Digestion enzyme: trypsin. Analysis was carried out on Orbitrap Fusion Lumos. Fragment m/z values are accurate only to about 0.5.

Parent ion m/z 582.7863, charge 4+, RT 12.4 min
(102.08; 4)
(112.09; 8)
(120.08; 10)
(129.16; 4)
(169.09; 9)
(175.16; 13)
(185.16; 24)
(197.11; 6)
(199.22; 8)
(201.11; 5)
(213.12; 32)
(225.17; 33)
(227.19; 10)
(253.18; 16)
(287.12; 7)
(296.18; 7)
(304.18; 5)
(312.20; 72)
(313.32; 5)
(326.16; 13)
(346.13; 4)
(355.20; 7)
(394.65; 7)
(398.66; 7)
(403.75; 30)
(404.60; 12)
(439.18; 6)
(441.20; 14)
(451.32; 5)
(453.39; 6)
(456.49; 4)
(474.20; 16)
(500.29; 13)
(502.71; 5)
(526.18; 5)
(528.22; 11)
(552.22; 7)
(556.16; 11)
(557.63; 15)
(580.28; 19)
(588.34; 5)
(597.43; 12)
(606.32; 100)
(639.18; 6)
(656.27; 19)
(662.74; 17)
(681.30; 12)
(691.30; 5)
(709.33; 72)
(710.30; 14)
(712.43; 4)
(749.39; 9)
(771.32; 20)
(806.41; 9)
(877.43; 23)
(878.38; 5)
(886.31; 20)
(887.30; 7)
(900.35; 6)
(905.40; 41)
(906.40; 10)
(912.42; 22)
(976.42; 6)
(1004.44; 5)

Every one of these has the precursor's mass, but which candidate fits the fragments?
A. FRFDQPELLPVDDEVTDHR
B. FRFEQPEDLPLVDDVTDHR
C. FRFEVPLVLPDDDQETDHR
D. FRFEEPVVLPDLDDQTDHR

(D)
Matched b and y ions stand at 8 for A, 6 for B, 7 for C and 24 for D.

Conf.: very strong
Labelled peaks: 120.08 [F immonium], 175.16 [y1], 287.12 [b2-NH3], 304.18 [b2], 312.20 [y2], 355.20 [b5 2+], 403.75 [b6 2+], 451.32 [b3], 453.39 [b7 2+], 500.29 [y8 2+], 528.22 [y4], 557.63 [y9 2+], 580.28 [b4], 597.43 [y10-H2O 2+], 606.32 [y10 2+], 639.18 [y5-NH3], 656.27 [y5], 662.74 [y11 2+], 681.30 [a5], 691.30 [b5-H2O], 709.33 [b5], 710.30 [b5 13C], 712.43 [y12 2+], 771.32 [y6], 806.41 [b6], 877.43 [a7], 886.31 [y7], 887.30 [y7 13C], 905.40 [b7], 906.40 [b7 13C]